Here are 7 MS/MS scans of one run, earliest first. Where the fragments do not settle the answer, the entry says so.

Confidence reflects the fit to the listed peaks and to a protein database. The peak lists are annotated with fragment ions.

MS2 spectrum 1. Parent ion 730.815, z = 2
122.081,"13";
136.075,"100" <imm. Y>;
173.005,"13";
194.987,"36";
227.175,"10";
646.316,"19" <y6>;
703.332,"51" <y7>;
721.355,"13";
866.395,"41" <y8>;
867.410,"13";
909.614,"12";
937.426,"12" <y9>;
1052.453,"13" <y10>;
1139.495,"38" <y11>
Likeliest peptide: SAYSDAYGPTTGDR
Match confidence: probable, 90%
Other candidates: none in contention
Modifications: none
Monoisotopic mass: 1459.6216 Da
Stretches of unproven order: S1-Y3, P9-R14

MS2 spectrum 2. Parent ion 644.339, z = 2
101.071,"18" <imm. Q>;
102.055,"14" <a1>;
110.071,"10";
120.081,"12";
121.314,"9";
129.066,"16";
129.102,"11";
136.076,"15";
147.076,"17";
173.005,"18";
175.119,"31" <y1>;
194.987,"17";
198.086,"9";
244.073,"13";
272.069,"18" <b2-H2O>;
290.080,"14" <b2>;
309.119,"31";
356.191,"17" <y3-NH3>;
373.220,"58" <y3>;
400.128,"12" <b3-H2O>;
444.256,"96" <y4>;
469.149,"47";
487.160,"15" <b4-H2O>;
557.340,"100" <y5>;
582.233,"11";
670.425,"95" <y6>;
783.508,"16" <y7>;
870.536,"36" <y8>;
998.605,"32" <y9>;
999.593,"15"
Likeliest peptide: EC[+57.0215]QSLILAPTR
Match confidence: secure, 99%
Other candidates: none in contention
Modifications: carbamidomethylation on C2
Monoisotopic mass: 1286.6653 Da
Stretches of unproven order: E1-C2, P9-T10

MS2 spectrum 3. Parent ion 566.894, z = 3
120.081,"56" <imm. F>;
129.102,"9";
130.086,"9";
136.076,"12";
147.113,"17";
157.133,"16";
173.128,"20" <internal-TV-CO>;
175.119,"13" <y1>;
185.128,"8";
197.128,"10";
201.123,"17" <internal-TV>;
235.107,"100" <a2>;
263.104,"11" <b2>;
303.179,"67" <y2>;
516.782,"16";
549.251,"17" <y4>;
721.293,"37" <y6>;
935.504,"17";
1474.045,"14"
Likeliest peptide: DFTVSC[+57.0215]MHGDMDQR
Match confidence: probable, 90%
Other candidates: none in contention
Modifications: carbamidomethylation on C6
Monoisotopic mass: 1697.6596 Da
Stretches of unproven order: D1-F2, T3-H8, G9-D10, M11-D12

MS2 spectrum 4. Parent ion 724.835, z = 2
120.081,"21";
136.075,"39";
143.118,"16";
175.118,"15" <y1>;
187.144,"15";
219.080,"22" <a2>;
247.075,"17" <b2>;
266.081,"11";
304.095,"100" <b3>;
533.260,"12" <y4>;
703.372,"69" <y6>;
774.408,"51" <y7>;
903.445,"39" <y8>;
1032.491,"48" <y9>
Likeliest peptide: DMGLEEAGIETQR
Match confidence: secure, 99%
Other candidates: none in contention
Modifications: none
Monoisotopic mass: 1447.6613 Da
Stretches of unproven order: D1-M2, G8-I9, E10-Q12

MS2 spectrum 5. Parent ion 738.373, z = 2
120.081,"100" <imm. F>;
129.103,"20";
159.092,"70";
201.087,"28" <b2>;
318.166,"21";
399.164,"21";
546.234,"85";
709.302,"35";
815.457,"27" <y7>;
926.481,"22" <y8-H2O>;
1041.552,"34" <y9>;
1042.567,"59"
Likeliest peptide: EAFSPEAVEDLLR
Match confidence: probable, 90%
Other candidates: none in contention
Modifications: none
Monoisotopic mass: 1474.7304 Da
Stretches of unproven order: E1-A2, F3-S4, P5-E6, A7-R13

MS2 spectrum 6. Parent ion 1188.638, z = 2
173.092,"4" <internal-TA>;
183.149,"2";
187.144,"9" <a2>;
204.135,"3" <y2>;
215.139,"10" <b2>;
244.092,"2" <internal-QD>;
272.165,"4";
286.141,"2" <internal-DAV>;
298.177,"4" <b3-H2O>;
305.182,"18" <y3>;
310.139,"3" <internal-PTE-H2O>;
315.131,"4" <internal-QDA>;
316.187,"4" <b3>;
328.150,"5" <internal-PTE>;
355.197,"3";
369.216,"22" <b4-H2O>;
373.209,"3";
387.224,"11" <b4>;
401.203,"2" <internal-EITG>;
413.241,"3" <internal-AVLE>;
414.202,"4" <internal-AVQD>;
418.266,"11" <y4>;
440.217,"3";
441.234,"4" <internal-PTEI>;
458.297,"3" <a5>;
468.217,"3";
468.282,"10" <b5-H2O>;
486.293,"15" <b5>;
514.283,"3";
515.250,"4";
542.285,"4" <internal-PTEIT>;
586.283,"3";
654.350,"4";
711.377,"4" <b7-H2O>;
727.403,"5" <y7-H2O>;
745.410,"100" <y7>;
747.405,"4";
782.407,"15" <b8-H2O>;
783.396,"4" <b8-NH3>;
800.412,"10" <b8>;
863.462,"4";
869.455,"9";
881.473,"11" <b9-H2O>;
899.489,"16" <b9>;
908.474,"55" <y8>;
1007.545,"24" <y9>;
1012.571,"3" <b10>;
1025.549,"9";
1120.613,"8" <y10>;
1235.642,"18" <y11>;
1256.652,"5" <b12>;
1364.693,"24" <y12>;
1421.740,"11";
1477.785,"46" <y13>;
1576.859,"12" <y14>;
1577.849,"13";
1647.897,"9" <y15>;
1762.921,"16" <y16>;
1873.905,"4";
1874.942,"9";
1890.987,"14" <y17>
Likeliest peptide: TLTAVQDAVLEDIVYPTEITGK
Match confidence: probable, 90%
Other candidates: none in contention
Modifications: none
Monoisotopic mass: 2375.2472 Da
Stretches of unproven order: T1-L2, P16-E18, G21-K22

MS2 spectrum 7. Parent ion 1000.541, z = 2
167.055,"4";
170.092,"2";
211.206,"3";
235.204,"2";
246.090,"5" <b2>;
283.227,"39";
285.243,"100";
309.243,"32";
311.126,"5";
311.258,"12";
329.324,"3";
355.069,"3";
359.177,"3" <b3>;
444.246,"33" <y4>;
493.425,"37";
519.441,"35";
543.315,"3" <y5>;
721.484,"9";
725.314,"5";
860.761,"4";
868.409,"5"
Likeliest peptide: NMITGSATADVGLLLVPAEK
Match confidence: uncertain, 60%
Other candidates: other - uncertain, 40%

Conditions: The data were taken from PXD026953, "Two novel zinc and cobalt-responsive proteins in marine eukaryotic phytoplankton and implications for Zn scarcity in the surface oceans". The study asks how marine diatoms respond at the proteome level to scarce zinc and cobalt, and identifies two Zn/Co responsive proteins (ZCRP-A and ZCRP-B). In this dataset, Thalassiosira pseudonana cultures grown with added zinc (no cobalt) or with a range of added cobalt (no zinc) were analysed by label-free global proteomics. Sample details: organism: Thalassiosira pseudonana; strain: CCMP1335; material: whole cells; treatment: zinc added (no cobalt); time: log phase; medium: EDTA-buffered trace metal seawater medium. The enzyme used for digestion was trypsin. Mass spectrometer used: Q Exactive.